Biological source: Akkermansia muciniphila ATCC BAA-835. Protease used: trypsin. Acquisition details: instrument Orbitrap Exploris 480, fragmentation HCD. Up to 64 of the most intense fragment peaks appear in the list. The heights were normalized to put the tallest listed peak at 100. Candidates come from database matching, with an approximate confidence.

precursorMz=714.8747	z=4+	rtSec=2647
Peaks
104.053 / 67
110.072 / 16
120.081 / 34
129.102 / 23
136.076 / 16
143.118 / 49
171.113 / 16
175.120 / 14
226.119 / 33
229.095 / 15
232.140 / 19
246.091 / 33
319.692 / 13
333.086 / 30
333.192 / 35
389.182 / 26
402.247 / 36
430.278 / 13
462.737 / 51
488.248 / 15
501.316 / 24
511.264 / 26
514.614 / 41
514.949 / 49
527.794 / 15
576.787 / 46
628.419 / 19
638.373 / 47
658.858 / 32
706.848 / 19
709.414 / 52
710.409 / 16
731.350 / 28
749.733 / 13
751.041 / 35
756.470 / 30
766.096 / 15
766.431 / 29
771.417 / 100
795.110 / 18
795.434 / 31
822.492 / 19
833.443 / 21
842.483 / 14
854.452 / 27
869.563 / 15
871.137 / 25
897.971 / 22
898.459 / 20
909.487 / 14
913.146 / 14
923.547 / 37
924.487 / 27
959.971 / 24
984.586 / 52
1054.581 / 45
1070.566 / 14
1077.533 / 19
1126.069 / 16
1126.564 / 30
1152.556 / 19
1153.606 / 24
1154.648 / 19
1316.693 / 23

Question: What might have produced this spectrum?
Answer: MNNNSSSTRLPIPQYVMTLAHAAALR (0.99)

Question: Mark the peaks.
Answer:
| m/z | ion |
|---|---|
| 104.053 | imm(M) |
| 110.072 | imm(H) |
| 136.076 | imm(Y) |
| 175.120 | y1 |
| 246.091 | b2 |
| 319.692 | y6(2+) |
| 389.182 | int PQY |
| 430.278 | y4 |
| 488.248 | int PQYV |
| 501.316 | y5 |
| 514.614 | y14(3+) |
| 514.949 | y14(3+)+i |
| 527.794 | y10(2+) |
| 638.373 | y6 |
| 658.858 | y12(2+) |
| 706.848 | b13(2+) |
| 709.414 | y7 |
| 766.096 | y21(3+) |
| 766.431 | y21(3+)+i |
| 771.417 | y14(2+) |
| 795.110 | y22(3+) |
| 822.492 | y8 |
| 871.137 | y24(3+) |
| 923.547 | y9 |
| 1054.581 | y10 |
| 1316.693 | y12 |
Another precursor seems to contribute: DCGGIDLQILGIGR (2+), giving y2 232.140, b4 333.086, y4 402.247, y6 628.419, y7 756.470, y8 869.563, y9 984.586